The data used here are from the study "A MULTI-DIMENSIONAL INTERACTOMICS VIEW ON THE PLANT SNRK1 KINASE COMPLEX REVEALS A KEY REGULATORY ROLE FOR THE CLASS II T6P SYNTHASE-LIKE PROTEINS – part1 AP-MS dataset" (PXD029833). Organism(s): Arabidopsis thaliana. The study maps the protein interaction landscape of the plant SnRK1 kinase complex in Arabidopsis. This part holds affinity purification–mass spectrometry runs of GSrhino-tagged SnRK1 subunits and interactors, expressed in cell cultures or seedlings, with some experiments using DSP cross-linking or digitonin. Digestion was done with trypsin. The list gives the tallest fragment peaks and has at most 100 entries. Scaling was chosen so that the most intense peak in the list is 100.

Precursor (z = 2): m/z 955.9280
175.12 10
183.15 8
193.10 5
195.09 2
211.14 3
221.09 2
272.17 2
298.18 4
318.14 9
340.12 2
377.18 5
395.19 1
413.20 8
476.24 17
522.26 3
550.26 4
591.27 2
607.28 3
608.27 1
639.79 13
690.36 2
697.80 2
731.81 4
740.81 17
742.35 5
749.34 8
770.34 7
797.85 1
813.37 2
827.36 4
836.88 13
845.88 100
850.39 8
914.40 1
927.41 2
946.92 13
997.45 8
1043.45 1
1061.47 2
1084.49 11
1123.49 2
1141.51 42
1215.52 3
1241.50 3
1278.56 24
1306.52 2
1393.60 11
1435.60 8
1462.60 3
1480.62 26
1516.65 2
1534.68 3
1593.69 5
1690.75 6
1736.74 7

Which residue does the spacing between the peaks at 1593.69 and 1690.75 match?
A gap of 97.06 fits proline (P), residue mass 97.05.

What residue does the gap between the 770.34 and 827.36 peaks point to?
The gap is 57.02, which matches glycine (G), residue mass 57.02.

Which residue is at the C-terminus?
R = arginine.

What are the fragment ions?
175.12 [y1]; 377.18 [y3]; 476.24 [y4]; 591.27 [y5]; 749.34 [y7]; 850.39 [y8]; 997.45 [y9]; 1084.49 [y10]; 1141.51 [y11]; 1278.56 [y12]; 639.79 [y12^2]; 1393.60 [y13]; 1480.62 [y14]; 740.81 [y14^2]; 1593.69 [y15]; 1690.75 [y16]; 845.88 [y16^2]; 927.41 [y17^2]; 221.09 [b2]; 318.14 [b3]; 770.34 [b7]; 827.36 [b8]; 914.40 [b9]; 1061.47 [b10]; 1435.60 [b14]; 1534.68 [b15]; 1736.74 [b17]; 1123.49 [y11-H2O]; 1462.60 [y14-H2O]; 731.81 [y14-H2O^2]; 836.88 [y16-H2O^2]; 1043.45 [b10-H2O]; 1516.65 [b15-H2O]; 193.10 [a2]; 742.35 [a7]; 946.92 [p-H2O^2]; 183.15 [int PI-CO]; 195.09 [int HG]; 211.14 [int PI]; 298.18 [int PIS]; 340.12 [int SDH]; 413.20 [int PISD]; 550.26 [int PISDH]; 607.28 [int PISDHG]

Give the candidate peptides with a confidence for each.
GYPISDHGSFTGTDVSDR (confidence 99%)

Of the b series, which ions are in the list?
b2, b3, b7, b8, b9, b10, b14, b15 and b17.

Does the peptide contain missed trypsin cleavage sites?
None.

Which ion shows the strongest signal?
The peak at m/z 845.88 is assigned to y16^2, which represents the last 16 residues (PISDHGSFTGTDVSDR), charge 2+.